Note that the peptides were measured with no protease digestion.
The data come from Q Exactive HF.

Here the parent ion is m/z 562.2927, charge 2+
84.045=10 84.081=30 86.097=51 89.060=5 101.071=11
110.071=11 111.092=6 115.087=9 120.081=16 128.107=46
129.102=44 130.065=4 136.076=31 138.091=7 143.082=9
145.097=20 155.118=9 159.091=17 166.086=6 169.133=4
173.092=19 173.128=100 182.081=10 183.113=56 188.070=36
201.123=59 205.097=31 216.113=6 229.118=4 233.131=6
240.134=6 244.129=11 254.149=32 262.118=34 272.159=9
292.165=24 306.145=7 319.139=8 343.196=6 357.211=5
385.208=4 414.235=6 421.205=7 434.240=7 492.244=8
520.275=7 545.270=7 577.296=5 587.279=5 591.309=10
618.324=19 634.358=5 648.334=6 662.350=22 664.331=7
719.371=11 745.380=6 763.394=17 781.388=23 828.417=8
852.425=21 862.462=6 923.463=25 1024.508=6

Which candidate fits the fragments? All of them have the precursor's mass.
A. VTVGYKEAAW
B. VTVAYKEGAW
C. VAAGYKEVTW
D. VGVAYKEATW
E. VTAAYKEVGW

Answer: E
b and y ions matched in the spectrum: 6 for A, 4 for B, 5 for C, 3 for D and 13 for E.

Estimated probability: 99%
Peak labels: 84.045 [immonium E-H2O], 84.081 [immonium K-NH3], 115.087 [int AA-CO], 136.076 [immonium Y], 143.082 [int AA], 145.097 [int TA-CO], 159.091 [immonium W], 173.092 [int TA], 173.128 [a2], 183.113 [b2-H2O], 201.123 [b2], 205.097 [y1], 229.118 [int EV], 244.129 [int TAA], 254.149 [b3-H2O], 262.118 [y2], 272.159 [b3], 292.165 [int YK], 306.145 [int AAY], 343.196 [b4], 357.211 [int KEV], 414.235 [int KEVG], 421.205 [int YKE], 434.240 [int AAYK], 492.244 [int AYKE], 520.275 [int YKEV], 618.324 [y5], 634.358 [b6], 745.380 [b7-H2O], 763.394 [b7], 781.388 [y6], 852.425 [y7], 862.462 [b8], 923.463 [y8], 1024.508 [y9]